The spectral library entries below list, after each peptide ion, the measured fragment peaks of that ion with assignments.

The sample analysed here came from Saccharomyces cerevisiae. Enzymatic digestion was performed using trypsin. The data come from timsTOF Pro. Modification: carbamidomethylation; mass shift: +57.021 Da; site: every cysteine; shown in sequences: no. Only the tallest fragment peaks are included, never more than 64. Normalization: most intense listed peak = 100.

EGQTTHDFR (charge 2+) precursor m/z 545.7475
[1090.486,100] precursor
[536.744,76] precursor-H2O++
[322.185,33] y2
[675.318,26] y5
[574.275,22] y4
[528.234,12]
[776.361,12] y6
[527.738,11]
[769.306,10] b7
[514.750,9]
[536.277,9]
[461.235,8]
[536.229,8]
[263.137,7]
[631.305,7]
[533.490,7]
[522.284,7]
[444.199,6] y7-NH3++
[437.209,6] y3
[577.282,6]
[506.248,6]
[654.289,6] b6
[771.321,6]
[519.721,6]
[496.218,5]
[658.295,5] y5-NH3
[424.702,5]
[560.314,5]
[432.217,5]
[388.683,5] y6++
[416.194,5]
[506.743,5]
[355.125,5]
[507.221,5]
[491.269,5]
[633.316,5]
[447.198,5]
[491.721,5]
[431.060,4]
[443.712,4] y7-H2O++
[473.721,4]
[530.214,4]
[961.440,4] y8
[318.113,4]
[465.722,4]
[498.204,4]
[515.280,4]
[420.150,4]
[484.138,4]
[493.224,4]
[734.294,4]
[816.344,4]
[893.389,4]
[492.230,4]
[751.286,4] b7-H2O
[479.690,4]
[697.326,4]
[730.253,4]
[464.197,4]
[380.156,4]
[472.231,4]
[482.747,4]
[519.223,4]
[316.140,4]
ID confidence: 0.99